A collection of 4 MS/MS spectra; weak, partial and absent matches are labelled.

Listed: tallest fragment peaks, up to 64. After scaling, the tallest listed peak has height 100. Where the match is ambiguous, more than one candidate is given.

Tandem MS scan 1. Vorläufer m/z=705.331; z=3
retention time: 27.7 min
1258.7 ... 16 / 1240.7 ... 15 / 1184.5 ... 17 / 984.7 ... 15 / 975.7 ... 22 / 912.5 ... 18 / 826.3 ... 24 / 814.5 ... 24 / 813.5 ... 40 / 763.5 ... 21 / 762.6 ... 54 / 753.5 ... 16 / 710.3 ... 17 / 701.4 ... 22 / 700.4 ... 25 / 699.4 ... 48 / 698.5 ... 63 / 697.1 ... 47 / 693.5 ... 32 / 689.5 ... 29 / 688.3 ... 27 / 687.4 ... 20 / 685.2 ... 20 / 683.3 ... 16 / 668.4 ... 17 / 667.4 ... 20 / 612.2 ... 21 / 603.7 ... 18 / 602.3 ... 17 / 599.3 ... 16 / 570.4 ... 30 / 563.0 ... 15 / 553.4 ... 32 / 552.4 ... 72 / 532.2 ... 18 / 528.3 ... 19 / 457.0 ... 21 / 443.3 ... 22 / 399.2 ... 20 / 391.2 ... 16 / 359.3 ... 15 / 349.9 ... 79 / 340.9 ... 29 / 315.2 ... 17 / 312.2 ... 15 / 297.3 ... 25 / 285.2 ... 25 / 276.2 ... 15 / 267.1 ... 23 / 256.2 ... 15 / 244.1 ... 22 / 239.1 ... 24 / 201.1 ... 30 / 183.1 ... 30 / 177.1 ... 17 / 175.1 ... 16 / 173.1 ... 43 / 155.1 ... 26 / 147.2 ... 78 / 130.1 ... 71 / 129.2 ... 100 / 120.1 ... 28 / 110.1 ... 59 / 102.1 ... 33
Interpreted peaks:
- y1, 147.2
- y4, 443.3
- y5, 599.3
- y6, 698.5
- y6^2+, 349.9
- y7, 813.5
- y8, 912.5
- y13^2+, 762.6
- b2, 201.1
- b17^2+, 984.7
- y1-H2O, 129.2
- y11-NH3, 1240.7
- b2-H2O, 183.1
- b3-H2O, 312.2
- b6-H2O, 710.3
- b10-H2O, 1184.5
- b17-H2O^2+, 975.7
- a1, 102.1
- a2, 173.1
- y8^2+ or y12-H2O^3+, 457.0
- immonium H, 110.1
- immonium F, 120.1
- y7 M+1, 814.5
Candidate sequences:
  EAENFHEDDDVDVRPAKK, 0.99

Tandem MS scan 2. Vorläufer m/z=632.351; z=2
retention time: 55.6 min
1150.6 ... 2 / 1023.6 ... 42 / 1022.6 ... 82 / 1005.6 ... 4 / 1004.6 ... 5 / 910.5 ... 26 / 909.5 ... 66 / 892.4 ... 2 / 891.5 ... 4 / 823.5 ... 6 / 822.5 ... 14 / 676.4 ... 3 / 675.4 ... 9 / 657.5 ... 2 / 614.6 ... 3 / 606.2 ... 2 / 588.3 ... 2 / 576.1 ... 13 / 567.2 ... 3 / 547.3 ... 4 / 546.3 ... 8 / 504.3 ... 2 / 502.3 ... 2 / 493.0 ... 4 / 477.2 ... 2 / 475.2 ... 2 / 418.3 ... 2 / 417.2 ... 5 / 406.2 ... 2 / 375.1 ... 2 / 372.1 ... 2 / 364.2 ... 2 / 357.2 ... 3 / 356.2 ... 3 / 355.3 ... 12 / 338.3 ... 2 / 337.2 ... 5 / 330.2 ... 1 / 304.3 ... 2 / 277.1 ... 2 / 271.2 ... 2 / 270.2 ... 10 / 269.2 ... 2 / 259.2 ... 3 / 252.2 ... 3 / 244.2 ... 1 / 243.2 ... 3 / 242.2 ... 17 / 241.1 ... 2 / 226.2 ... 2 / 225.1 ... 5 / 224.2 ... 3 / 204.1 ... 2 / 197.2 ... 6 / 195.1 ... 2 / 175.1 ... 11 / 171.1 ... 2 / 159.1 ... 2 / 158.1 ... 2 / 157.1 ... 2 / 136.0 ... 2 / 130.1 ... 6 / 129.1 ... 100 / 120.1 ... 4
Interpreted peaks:
- y1, 175.1
- y2, 304.3
- y3, 417.2
- y4, 546.3
- y5, 675.4
- y6, 822.5
- y7, 909.5
- y8, 1022.6
- y9, 1150.6
- y9^2+, 576.1
- b2, 242.2
- b3, 355.3
- y7-H2O, 891.5
- y8-H2O, 1004.6
- b2-H2O, 224.2
- b2-NH3, 225.1
- b3-H2O, 337.2
- immonium F, 120.1
- b3 M+1, 356.2
- y4 M+1, 547.3
- y5 M+1, 676.4
- y6 M+1, 823.5
- y7 M+1, 910.5
- y8 M+1, 1023.6
Candidate sequences:
  LKLSFEEIER, 0.99

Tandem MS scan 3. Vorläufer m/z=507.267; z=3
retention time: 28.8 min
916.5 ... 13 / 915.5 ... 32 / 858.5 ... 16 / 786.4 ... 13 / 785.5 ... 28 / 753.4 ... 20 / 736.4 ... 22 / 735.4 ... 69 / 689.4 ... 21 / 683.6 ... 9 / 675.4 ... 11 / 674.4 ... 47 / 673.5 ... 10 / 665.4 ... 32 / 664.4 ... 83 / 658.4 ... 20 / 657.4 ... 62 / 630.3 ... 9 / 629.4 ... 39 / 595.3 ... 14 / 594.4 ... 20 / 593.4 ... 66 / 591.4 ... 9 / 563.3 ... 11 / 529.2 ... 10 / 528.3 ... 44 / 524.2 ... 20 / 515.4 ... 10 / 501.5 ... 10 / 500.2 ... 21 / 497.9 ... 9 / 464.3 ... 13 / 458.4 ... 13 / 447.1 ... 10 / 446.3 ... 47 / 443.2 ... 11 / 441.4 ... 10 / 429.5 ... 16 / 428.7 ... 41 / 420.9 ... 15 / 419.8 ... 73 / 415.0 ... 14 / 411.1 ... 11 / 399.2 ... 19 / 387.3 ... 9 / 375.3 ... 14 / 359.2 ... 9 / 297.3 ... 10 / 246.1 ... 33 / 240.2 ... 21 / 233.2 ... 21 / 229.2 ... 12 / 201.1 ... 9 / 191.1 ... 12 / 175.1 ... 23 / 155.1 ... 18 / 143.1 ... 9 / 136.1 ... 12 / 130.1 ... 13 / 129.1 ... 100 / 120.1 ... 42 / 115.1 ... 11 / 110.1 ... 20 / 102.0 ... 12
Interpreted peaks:
- y1, 175.1
- y2, 246.1
- y3, 375.3
- y4, 446.3
- y5, 593.4
- y5^2+, 297.3
- y6, 664.4
- y7, 735.4
- b3, 399.2
- b4, 528.3
- b5, 657.4
- b6, 785.5
- b7^2+, 428.7
- b8^2+, 464.3
- y2-NH3, 229.2
- a1, 129.1
- y7-H2O^2+ or b9^3+, 359.2
- b12^2+ or y12-H2O^2+, 673.5
- immonium F, 120.1
- y4 M+1, 447.1
- b4 M+1, 529.2
- y5 M+1, 594.4
- b5 M+1, 658.4
- y6 M+1, 665.4
- y7 M+1, 736.4
- b6 M+1, 786.4
Candidate sequences:
  RIEEEKAAFAEAR, 0.50
  RLEEEKAAFAEAR, 0.50
The sequence fits with Ile and with Leu.

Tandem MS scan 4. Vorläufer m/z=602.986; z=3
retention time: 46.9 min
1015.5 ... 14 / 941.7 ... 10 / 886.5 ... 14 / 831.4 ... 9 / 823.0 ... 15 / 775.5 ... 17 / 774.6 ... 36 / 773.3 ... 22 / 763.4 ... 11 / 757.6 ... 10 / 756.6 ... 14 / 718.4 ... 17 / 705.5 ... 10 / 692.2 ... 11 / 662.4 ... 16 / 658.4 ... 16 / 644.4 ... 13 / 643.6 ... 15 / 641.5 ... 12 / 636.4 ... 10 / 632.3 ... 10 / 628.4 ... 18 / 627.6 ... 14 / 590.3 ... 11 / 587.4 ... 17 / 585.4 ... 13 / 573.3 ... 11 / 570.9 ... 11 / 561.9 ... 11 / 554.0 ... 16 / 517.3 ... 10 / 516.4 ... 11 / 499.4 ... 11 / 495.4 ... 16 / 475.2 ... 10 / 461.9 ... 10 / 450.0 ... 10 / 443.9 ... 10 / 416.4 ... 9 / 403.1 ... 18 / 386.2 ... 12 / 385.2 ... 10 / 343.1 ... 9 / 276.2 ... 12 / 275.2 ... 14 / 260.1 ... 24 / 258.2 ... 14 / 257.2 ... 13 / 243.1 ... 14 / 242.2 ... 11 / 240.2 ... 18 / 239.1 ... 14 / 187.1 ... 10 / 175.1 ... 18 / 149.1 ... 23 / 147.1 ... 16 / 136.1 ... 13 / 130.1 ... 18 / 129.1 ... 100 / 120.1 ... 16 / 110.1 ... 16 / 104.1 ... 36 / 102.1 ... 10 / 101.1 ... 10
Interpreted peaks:
- y1, 147.1
- y2, 275.2
- y3, 403.1
- y4, 516.4
- y5, 587.4
- y6, 658.4
- y8, 886.5
- y8^2+, 443.9
- y9, 1015.5
- y11^2+, 636.4
- y13^2+, 774.6
- b2, 260.1
- y1-H2O, 129.1
- y2-H2O, 257.2
- y2-NH3, 258.2
- y3-H2O, 385.2
- immonium M, 104.1
- immonium F, 120.1
Candidate sequences:
  MQFEQKEIDAALQKK, 0.99

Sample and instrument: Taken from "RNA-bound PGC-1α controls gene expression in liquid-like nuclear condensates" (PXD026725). Sampled organism(s): Mus musculus. The protein sample was treated with trypsin for digestion. MS2 resolution: low (0.5 m/z tolerance).